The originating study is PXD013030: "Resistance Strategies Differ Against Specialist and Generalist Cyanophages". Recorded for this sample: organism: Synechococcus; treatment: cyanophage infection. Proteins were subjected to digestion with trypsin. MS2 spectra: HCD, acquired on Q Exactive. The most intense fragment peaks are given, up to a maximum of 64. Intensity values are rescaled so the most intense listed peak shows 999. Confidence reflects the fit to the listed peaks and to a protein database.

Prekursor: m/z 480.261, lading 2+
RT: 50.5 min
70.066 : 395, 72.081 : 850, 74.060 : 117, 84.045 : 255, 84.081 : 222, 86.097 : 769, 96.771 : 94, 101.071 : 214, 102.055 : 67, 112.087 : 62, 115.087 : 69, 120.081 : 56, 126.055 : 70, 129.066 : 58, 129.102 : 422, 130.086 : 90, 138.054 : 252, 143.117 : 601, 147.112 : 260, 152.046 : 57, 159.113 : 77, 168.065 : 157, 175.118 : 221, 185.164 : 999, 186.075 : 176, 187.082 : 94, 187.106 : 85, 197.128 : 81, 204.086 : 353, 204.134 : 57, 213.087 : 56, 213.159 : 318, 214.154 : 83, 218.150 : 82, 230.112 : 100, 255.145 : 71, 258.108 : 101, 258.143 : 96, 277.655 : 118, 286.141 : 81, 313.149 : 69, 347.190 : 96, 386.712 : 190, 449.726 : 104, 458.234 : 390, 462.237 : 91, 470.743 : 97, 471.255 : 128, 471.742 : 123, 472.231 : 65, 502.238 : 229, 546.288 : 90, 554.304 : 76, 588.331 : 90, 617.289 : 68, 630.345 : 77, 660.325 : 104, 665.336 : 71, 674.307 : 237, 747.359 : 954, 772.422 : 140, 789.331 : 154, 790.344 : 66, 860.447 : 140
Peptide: VISNAQEAK - tentative; VLSNAQEAK - tentative
Mass alone cannot separate the I and L versions.
Peaks accounted for under the best match: 72.08: V immonium | 84.05: E-H2O immonium | 84.08: K-NH3 immonium | 86.10: L/I immonium | 101.07: Q immonium | 102.06: E immonium | 129.10: y1-H2O | 130.09: y1-NH3 | 147.11: y1 | 185.16: a2 | 213.16: b2 | 218.15: y2 | 230.11: int QE-CO | 258.11: int QE | 347.19: y3 | 471.26: prec-H2O^2 | 471.74: prec-NH3^2 | 546.29: y5 | 660.33: y6 | 747.36: y7 | 860.45: y8